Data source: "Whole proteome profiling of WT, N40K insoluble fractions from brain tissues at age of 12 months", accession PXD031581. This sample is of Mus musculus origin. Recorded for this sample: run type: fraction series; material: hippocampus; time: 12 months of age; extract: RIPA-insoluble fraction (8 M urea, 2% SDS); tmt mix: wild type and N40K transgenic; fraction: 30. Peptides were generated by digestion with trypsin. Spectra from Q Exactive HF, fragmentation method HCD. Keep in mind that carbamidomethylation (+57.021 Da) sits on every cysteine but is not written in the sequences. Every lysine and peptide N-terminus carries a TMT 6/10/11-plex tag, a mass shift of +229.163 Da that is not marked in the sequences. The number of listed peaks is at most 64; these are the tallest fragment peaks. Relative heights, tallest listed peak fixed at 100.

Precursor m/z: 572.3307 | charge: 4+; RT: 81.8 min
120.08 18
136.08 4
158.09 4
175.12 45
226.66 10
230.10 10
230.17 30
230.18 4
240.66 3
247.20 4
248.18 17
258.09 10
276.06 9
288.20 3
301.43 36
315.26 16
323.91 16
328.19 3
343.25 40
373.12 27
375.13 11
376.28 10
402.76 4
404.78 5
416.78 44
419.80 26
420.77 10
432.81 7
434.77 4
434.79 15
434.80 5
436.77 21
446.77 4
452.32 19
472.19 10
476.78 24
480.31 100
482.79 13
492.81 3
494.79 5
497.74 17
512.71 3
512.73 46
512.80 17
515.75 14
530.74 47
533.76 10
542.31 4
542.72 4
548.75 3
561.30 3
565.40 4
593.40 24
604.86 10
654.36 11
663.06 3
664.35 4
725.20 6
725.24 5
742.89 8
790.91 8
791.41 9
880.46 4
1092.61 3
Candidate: LHLLPCDVLVSRPAPVDR (prob. 0.90)
Modifications: only the fixed ones
Chemical formula: C99[13C]4H173N28[15N]O27S
Theoretical neutral mass: 2285.2881 Da
Mass error: +2.4 ppm
Matched intensity: 42%
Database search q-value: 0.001
Order taken from the database: P5-D7, V8-R12, P13-D17
Peak labels: 158.09 y1-NH3; 175.12 y1; 230.17 cleaved tag; 240.66 b2 2+; 315.26 a1; 328.19 int DVL; 343.25 b1; 373.12 int PCD; 375.13 int CDV; 452.32 a2; 472.19 int PCDV; 480.31 b2; 565.40 a3; 593.40 b3; 604.86 y11 2+; 654.36 y6; 790.91 y14 2+; 791.41 y14 2+ isotope; 880.46 y8-NH3; 1092.61 y10-NH3